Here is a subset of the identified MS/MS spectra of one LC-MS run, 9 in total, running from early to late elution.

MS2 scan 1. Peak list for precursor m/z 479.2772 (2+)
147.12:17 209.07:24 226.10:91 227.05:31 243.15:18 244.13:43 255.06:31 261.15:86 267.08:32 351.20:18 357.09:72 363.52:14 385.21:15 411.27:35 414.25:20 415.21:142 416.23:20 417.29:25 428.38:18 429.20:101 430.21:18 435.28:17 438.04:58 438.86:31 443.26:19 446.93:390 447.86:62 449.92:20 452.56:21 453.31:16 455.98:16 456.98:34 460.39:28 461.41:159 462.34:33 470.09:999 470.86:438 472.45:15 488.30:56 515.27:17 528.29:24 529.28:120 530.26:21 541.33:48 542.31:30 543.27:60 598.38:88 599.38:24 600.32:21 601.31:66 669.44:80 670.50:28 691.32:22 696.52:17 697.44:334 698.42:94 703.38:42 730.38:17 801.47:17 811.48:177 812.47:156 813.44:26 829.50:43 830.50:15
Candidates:
- RALEAGVNK: confident, 99%
Monoisotopic mass: 956.5403 Da; Mass error: -0.5 ppm; Protein: Chaperonin GroEL (groEL, Q18CT5); Precursor neutral mass: 956.540 Da; Stretches of unproven order: R1-E4
Ions assigned:
ion	m/z
y1	147.12
y2	261.15
y4	417.29
y5	488.30
b5	541.33
b6	598.38
b7	697.44
b8	811.48
y2-NH3	244.13
a7	669.44
precursor-H2O++	470.09
b7 isotope	698.42

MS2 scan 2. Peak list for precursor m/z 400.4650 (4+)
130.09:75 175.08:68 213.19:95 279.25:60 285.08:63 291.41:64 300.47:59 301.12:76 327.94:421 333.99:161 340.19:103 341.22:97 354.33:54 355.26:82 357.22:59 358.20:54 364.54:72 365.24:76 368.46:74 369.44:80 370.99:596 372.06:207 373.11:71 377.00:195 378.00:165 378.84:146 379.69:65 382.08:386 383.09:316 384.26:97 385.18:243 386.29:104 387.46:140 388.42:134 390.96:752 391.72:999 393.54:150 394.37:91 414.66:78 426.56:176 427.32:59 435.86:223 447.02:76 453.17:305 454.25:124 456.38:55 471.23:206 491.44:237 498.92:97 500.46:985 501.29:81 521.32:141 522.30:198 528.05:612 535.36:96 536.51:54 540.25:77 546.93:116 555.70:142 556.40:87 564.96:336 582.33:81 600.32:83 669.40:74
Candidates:
- QNDLEEEIKGPAKK: confident, 99%
Monoisotopic mass: 1597.8312 Da; Mass error: -0.2 ppm; Protein: Glycine--tRNA ligase beta subunit (glyS, Q182B8); Precursor neutral mass: 1597.831 Da; Stretches of unproven order: Q1-L4, E7-K14
Ions assigned:
ion	m/z
y8++	435.86
y10++	564.96
b4	471.23
b5	600.32
y1-NH3	130.09
b3-H2O	340.19
b5-H2O	582.33
y7++ or y10-H2O+++	370.99
y12+++ or b4-H2O	453.17
y5 or y9++	500.46

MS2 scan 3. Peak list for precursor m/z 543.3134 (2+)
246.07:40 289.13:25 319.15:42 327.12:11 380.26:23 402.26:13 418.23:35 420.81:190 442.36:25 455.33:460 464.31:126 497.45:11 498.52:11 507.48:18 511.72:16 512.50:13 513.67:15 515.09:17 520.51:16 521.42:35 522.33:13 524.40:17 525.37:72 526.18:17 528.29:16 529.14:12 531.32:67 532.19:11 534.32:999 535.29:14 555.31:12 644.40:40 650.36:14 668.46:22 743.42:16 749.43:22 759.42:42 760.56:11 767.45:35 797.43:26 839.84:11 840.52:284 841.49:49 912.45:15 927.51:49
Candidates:
- TGSPVILVGDK: confident, 99%
Monoisotopic mass: 1084.6128 Da; Mass error: -0.5 ppm; Protein: Cell wall binding protein cwp13 (cwp13, Q186V9); Precursor neutral mass: 1084.612 Da; Stretches of unproven order: T1-G2, P4-V5, G9-K11
Ions assigned:
ion	m/z
y3	319.15
y4	418.23
y5	531.32
y6	644.40
y8	840.52
y8++	420.81
y9	927.51
y9++	464.31
b3	246.07
b5	442.36
b7	668.46
b8	767.45
y9-H2O++	455.33
b8-H2O	749.43
precursor-H2O++	534.32
y5 isotope	532.19
y8 isotope	841.49

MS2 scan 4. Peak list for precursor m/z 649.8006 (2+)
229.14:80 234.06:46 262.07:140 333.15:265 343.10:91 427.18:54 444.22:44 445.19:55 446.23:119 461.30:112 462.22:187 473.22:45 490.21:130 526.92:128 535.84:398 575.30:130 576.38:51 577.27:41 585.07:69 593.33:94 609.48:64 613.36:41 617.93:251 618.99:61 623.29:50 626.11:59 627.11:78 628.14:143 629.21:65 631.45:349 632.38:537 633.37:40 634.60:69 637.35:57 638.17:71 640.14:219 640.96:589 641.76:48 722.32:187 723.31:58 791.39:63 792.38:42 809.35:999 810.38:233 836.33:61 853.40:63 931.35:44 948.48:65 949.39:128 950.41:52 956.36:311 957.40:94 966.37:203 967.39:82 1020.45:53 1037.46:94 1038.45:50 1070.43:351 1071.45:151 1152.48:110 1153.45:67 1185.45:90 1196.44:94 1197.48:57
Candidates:
- LDNFSM[+15.9949]EIADK: confident, 99%
Monoisotopic mass: 1297.5860 Da; Mass error: +0.5 ppm; Protein: Radical SAM-superfamily protein (CD630_11580, Q18B18); Precursor neutral mass: 1297.587 Da; Stretches of unproven order: none
Ions assigned:
ion	m/z
y2	262.07
y3	333.15
y4	446.23
y5	575.30
y6	722.32
y7	809.35
y8	956.36
y9	1070.43
y9++	535.84
y10	1185.45
y10++	593.33
b2	229.14
b3	343.10
b4	490.21
b5	577.27
b7	853.40
b8	966.37
b9	1037.46
b10	1152.48
y7-H2O	791.39
y9-H2O++	526.92
b4-NH3	473.22
b7-NH3	836.33
b8-H2O	948.48
b8-NH3	949.39
b9-NH3	1020.45
a4	462.22
precursor-H2O++	640.96
y5 isotope	576.38
y6 isotope	723.31
y7 isotope	810.38
b8-NH3 isotope	950.41
y8 isotope	957.40
b8 isotope	967.39
b9 isotope	1038.45
y9 isotope	1071.45
b10 isotope	1153.45

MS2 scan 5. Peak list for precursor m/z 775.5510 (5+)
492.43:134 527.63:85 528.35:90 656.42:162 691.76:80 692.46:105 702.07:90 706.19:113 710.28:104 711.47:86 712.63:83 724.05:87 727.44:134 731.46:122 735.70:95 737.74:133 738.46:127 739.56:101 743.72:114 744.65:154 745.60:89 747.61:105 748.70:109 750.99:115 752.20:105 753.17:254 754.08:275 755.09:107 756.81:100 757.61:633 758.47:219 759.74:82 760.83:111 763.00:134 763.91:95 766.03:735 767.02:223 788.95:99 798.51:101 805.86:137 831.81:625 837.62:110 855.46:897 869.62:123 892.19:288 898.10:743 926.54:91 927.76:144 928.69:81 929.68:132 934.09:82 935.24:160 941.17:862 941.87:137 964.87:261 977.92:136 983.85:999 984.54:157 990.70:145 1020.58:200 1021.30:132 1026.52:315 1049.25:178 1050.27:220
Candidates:
- AAQEQQAAQGAEQAQDNGPKDDNVVDADFKEVDEDK: probable, 90%
Monoisotopic mass: 3872.7209 Da; Mass error: -0.6 ppm; Protein: Chaperone protein DnaK (dnaK, Q182E8); Precursor neutral mass: 3872.719 Da; Stretches of unproven order: A1-Q5, Q6-A7, G10-A11, Q15-K36
Ions assigned:
ion	m/z
y22+++	831.81
y23+++	855.46
y24+++	898.10
y25+++	941.17
y27+++	983.85
b5	528.35
b7	727.44
b8	798.51
b9	926.54
b14++	691.76
y28+++ or a11	1026.52

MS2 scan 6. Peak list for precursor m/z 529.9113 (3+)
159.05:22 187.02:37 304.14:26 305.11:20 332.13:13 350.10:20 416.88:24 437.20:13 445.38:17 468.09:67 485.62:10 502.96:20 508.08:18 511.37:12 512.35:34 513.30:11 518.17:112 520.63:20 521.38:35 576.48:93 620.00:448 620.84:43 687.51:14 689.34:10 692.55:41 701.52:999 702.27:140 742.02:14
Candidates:
- DAYSFDVDDKGLDK: probable, 90%
Monoisotopic mass: 1586.7100 Da; Mass error: +1.3 ppm; Protein: Proline--tRNA ligase 1 (proS1, Q18CD2); Precursor neutral mass: 1586.712 Da; Stretches of unproven order: D1-A2, D6-K14
Ions assigned:
ion	m/z
y9++	502.96
y10++	576.48
y11++	620.00
y12++	701.52
y12+++	468.09
b2	187.02
b3	350.10
a2	159.05

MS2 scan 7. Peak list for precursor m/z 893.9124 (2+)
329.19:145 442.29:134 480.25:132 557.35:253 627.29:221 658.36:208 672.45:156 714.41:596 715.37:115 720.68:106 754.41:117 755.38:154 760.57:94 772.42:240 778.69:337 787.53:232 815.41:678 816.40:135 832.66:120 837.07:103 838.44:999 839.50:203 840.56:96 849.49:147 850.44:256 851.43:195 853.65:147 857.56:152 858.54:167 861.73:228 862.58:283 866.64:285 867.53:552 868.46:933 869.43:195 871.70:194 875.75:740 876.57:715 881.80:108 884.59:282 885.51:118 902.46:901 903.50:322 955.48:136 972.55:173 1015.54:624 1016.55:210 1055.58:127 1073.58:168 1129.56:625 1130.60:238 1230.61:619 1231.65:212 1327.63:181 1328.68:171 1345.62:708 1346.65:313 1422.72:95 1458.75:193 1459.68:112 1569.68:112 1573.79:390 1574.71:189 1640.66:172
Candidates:
- NVDLDTNISTSM[+15.9949]DFAK: confident, 99%
Monoisotopic mass: 1785.8091 Da; Mass error: +0.6 ppm; Protein: Phosphatase (CD630_25610, Q182P9); Precursor neutral mass: 1785.810 Da; Stretches of unproven order: none
Ions assigned:
ion	m/z
y4	480.25
y5	627.29
y6	714.41
y7	815.41
y8	902.46
y9	1015.54
y10	1129.56
y11	1230.61
y12	1345.62
y13	1458.75
y14	1573.79
y14++	787.53
y15++	837.07
b3	329.19
b4	442.29
b5	557.35
b6	658.36
b7	772.42
b9	972.55
b10	1073.58
b13	1422.72
b14	1569.68
b15	1640.66
y12-H2O	1327.63
b7-H2O	754.41
b7-NH3	755.38
b8-H2O	867.53
b8-NH3	868.46
b9-NH3	955.48
b10-H2O	1055.58
y6 isotope	715.37
y7 isotope	816.40
b8-NH3 isotope	869.43
y8 isotope	903.50
y9 isotope	1016.55
y10 isotope	1130.60
y11 isotope	1231.65
y12-H2O isotope	1328.68
y12 isotope	1346.65
y13 isotope	1459.68
y14 isotope	1574.71

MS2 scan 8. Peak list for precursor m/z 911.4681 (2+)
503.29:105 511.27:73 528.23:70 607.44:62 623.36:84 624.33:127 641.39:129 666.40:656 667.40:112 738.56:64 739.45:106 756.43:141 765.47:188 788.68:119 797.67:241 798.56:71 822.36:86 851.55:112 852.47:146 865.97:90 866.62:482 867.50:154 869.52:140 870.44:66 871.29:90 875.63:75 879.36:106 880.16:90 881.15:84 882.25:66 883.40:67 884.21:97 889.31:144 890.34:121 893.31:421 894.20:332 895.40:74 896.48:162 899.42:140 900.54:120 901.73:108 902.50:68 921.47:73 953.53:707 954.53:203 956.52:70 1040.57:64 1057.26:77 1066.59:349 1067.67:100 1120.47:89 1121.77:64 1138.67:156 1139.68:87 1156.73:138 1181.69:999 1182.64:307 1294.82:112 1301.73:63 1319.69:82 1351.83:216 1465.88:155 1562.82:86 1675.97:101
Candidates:
- IDQNGIDLSTVYQDIK: confident, 99%
Monoisotopic mass: 1820.9156 Da; Mass error: +3.3 ppm; Protein: Tetracycline resistance protein Tn5397 (tetM, Q188V1); Precursor neutral mass: 1820.922 Da; Stretches of unproven order: I1-D2, Q13-D14
Ions assigned:
ion	m/z
y4	503.29
y5	666.40
y6	765.47
y7	866.62
y8	953.53
y9	1066.59
y10	1181.69
y11	1294.82
y12	1351.83
y13	1465.88
y14++	797.67
b5	528.23
b6	641.39
b7	756.43
b8	869.52
b9	956.52
b11	1156.73
b12	1319.69
b14	1562.82
b15	1675.97
y14-H2O++	788.68
b5-NH3	511.27
b6-H2O	623.36
b6-NH3	624.33
b7-H2O	738.56
b7-NH3	739.45
b8-H2O	851.55
b8-NH3	852.47
b10-NH3	1040.57
b11-H2O	1138.67
b12-H2O	1301.73
y5 isotope	667.40
y7 isotope	867.50
b8 isotope	870.44
y8 isotope	954.53
y9 isotope	1067.67
y10 isotope	1182.64

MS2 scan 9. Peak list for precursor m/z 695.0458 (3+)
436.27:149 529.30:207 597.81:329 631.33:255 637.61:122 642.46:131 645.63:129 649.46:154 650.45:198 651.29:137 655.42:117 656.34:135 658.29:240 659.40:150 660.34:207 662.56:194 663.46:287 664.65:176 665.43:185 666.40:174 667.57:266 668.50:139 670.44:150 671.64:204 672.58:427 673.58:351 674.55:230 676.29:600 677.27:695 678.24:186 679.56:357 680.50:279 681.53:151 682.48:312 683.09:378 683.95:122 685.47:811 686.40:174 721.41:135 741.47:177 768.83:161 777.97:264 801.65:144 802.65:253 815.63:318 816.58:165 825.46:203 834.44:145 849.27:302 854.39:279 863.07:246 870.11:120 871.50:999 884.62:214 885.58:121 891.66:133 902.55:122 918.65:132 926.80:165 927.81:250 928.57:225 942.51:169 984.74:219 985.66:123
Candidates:
- ASDAAIIVIDATAPIQVGTEK: probable, 90%
Monoisotopic mass: 2082.1208 Da; Mass error: -2.5 ppm; Protein: Elongation factor G (EF-G) (fusA1, Q18CA6); Precursor neutral mass: 2082.116 Da; Stretches of unproven order: A1-A4, I9-T12, I15-K21
Ions assigned:
ion	m/z
y8	871.50
y9	942.51
y14++	721.41
y15++	777.97
y16++	834.44
y17++	870.11
b6	529.30
b7	642.46
b8	741.47
b14++	655.42
b13-H2O++	597.81
b17++ or y16-H2O++	825.46

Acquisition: The origin of the sample is Clostridioides difficile 630. Sample conditions: strain: 630Δerm; material: cells; extract: cytosolic protein fraction; medium: brain heart infusion (BHI) complex medium; time: early stationary phase; internal standard: 15N-labelled cells grown on 15N-CDCM. For digestion, trypsin was used. Which instrument and fragmentation? LTQ Orbitrap Velos and CID. Expect fragment mass errors of up to 0.5 m/z.